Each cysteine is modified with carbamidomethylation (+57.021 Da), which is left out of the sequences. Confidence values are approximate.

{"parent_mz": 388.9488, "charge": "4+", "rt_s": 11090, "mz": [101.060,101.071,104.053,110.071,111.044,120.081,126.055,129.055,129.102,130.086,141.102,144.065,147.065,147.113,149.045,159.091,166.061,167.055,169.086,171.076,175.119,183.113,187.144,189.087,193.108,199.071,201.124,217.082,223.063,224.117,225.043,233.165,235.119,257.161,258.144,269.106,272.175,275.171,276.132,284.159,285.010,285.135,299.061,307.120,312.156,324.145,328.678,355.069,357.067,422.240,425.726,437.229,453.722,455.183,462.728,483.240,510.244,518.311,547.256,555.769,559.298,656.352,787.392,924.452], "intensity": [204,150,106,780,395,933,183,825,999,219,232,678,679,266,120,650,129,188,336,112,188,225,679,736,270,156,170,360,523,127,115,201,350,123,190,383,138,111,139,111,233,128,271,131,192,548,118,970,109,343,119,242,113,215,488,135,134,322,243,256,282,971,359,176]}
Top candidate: LDTLWHMPHFQK
ID confidence: 0.99
Cleavages seen: 8 of 11 | Source protein: Cilia- and flagella-associated protein 77 (CFAP77, Q6ZQR2) | Observed mass: 1551.766 Da | Stretches of unproven order: L1-L4
Fragment assignments:
- 147.113: y1
- 275.171: y2
- 422.240: y3
- 559.298: y4
- 656.352: y5
- 328.678: y5++
- 787.392: y6
- 924.452: y7
- 462.728: y7++
- 555.769: y8++
- 129.102: y1-H2O
- 130.086: y1-NH3
- 257.161: y2-H2O
- 258.144: y2-NH3
- 547.256: y8-NH3++
- 312.156: b3-H2O
- 201.124: a2
- 437.229: LWH internal
- 455.183: WHM internal
- 510.244: PHFQ internal
- 101.071: imm. Q
- 104.053: imm. M
- 110.071: imm. H
- 120.081: imm. F
- 159.091: imm. W

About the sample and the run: Biological source: Homo sapiens. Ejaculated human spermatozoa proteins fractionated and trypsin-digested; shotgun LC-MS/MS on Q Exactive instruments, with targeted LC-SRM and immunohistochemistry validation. Sample details: material: ejaculated spermatozoa. Digestion enzyme: trypsin. Fragment ions were generated by HCD.